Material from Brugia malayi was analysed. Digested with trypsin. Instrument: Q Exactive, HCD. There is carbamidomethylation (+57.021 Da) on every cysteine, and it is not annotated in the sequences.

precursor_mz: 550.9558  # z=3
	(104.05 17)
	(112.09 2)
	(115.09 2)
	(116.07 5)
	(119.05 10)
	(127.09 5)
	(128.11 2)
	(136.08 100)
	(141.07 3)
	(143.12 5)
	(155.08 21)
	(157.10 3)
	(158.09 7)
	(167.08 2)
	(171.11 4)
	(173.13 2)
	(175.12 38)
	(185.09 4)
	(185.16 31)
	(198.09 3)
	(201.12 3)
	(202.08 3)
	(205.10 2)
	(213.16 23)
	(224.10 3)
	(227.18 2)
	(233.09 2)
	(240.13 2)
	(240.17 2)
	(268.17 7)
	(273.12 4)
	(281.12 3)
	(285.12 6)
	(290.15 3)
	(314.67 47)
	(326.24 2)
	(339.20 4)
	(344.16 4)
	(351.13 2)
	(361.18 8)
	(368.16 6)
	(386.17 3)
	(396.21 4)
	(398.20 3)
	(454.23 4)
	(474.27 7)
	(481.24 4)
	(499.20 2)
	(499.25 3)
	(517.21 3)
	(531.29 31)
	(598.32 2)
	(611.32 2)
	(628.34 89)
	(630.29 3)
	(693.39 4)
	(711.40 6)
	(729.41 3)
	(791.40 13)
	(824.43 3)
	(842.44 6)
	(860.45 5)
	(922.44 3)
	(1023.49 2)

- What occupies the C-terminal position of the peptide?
  R (arginine).

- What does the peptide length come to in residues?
  The peptide is 16 residues long.

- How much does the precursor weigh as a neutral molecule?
  The m/z less the proton mass (1.00728), all multiplied by 3, is 1649.846 Da.

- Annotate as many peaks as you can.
  y(1) (175.12), y(2) (290.15), y(3) (361.18), y(4) (474.27), y(5) (531.29), y(6) (628.34), y(6)++ (314.67), y(7) (791.40), y(7)++ (396.21), y(8) (922.44), y(9) (1023.49), b(2) (213.16), b(3) (326.24), b(8) (729.41), b(9) (860.45), y(1)-NH3 (158.09), y(2)-NH3 (273.12), y(3)-NH3 (344.16), y(6)-NH3 (611.32), b(8)-H2O (711.40), b(9)-H2O (842.44), a(2) (185.16), int. PG-CO (127.09), int. GI-CO (143.12), int. PG (155.08), int. GI (171.11), int. LS-CO (173.13), int. LS (201.12), int. SGG (202.08), int. TM-CO (205.10), int. TM (233.09), int. PGI (268.17), int. PGIA (339.20), int. PGIAD (454.23), immonium M (104.05), immonium R-NH3 (112.09), immonium Y (136.08)

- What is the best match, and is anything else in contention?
  IVLSGGTTMYPGIADR
Chance of being right: 99%

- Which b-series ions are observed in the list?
  b2, b3, b8 and b9.

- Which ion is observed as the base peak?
  The ion at m/z 136.08 is immonium Y, corresponding to the immonium ion of tyrosine.

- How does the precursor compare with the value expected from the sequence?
  The expected m/z is 550.9555, making the error +0.5 ppm.